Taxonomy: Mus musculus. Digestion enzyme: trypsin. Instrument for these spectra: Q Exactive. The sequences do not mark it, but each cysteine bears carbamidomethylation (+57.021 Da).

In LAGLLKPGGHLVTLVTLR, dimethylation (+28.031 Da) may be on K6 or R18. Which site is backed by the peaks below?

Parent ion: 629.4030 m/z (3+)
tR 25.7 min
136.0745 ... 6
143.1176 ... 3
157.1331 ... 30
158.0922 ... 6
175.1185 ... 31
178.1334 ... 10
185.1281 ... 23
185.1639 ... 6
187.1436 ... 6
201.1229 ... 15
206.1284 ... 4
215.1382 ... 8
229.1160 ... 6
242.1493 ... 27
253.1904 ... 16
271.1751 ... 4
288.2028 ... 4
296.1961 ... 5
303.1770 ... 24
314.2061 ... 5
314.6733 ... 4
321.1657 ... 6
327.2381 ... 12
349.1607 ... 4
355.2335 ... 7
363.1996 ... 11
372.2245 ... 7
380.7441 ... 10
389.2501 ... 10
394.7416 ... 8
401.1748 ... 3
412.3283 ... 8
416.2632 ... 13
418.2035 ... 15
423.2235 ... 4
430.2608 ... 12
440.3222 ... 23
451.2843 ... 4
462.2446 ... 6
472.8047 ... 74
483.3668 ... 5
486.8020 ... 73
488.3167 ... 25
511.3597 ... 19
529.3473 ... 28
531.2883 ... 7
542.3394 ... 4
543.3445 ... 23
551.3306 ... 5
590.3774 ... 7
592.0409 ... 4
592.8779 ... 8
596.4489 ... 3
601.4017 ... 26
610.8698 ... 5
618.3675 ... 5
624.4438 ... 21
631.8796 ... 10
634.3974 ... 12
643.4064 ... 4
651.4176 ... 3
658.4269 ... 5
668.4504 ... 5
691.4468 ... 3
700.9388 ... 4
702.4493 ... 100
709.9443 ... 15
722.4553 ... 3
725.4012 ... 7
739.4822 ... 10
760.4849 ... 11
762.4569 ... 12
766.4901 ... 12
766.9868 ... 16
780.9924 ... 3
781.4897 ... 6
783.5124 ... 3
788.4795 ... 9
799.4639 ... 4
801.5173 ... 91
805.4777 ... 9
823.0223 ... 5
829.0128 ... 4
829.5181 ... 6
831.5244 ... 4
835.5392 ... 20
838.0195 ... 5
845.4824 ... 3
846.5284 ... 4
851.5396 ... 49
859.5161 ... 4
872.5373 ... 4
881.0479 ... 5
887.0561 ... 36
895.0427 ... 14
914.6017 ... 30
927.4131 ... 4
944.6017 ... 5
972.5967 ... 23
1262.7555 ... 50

There is a fit between b10²⁺ at 486.8020, y6 at 702.4493 and y7 at 801.5173 and K6, and none between b10²⁺ at 486.8020, y6 at 702.4493 and y7 at 801.5173 and R18. The site of modification is K6; the peptide is LAGLLK(me2)PGGHLVTLVTLR.

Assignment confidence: 0.90
Interpreted peaks:
702.4493  y6
801.5173  y7
486.8020  b10²⁺
1262.7555  y12
851.5396  y16²⁺
887.0561  y17²⁺
175.1185  y1
914.6017  y8
157.1331  a2
242.1493  b3
601.4017  y5
488.3167  y4
185.1281  b2
440.3222  int GLLK(me2)
972.5967  b10
543.3445  b11²⁺
624.4438  b6
835.5392  b9
766.9868  y14²⁺ M+1
709.9443  y13²⁺
201.1229  int VT
634.3974  b13-H2O²⁺
766.4901  y14²⁺
327.2381  a4
389.2501  y3
631.8796  y12²⁺
592.8779  b12²⁺
215.1382  int TL
355.2335  b4
372.2245  y3-NH3
187.1436  int TL-CO
462.2446  int PGGHL
158.0922  y1-NH3
944.6017  a10
314.2061  int LVT
296.1961  int LVT-H2O
823.0223  y15²⁺
349.1607  int PGGH
288.2028  y2
271.1751  y2-NH3
700.9388  y13-H2O²⁺
643.4064  b13²⁺
596.4489  a6
783.5124  y7-H2O